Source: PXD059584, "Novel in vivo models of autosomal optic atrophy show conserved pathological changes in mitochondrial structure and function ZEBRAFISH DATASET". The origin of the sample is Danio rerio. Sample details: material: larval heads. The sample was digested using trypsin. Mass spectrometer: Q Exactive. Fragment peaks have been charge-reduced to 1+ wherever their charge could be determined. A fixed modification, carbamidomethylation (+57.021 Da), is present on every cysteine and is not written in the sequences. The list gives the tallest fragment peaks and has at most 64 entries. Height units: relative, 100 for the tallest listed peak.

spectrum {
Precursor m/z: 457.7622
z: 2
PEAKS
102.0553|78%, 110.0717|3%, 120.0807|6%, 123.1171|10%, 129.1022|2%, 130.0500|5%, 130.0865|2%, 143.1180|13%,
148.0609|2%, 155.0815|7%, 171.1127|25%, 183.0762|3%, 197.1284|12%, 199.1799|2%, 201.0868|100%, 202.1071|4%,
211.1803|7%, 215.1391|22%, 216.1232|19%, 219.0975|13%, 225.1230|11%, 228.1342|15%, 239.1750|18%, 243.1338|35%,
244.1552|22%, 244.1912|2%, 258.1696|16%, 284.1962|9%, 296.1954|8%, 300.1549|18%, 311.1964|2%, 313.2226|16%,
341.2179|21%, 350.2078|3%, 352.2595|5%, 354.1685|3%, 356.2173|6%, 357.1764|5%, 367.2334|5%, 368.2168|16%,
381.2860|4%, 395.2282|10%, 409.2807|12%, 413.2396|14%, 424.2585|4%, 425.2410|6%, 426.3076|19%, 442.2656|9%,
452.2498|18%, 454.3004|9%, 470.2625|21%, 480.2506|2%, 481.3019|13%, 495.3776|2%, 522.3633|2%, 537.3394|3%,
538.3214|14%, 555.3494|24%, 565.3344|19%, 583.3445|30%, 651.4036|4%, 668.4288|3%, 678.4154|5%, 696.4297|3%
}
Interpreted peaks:
201.0868 y2-18
102.0553 E immonium
583.3445 b6
171.1127 b2
555.3494 a6
341.2179 b4
426.3076 a5
565.3344 b6-18
300.1549 internal GLE
313.2226 a4
228.1342 internal GLG
413.2396 internal LGLE
143.1180 a2
219.0975 y2
454.3004 b5
284.1962 b3
356.2173 internal LEL
678.4154 b7-18
696.4297 b7
668.4288 a7
Rank 1: LGLGLELEA, probability 0.99
Chemical formula: C41H71N9O14; Calculated mass: 913.5120 Da; Cleavages seen: 6 of 8; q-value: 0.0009; Neutral mass: 913.510 Da; Order not shown by the fragments: L1-G2, E8-A9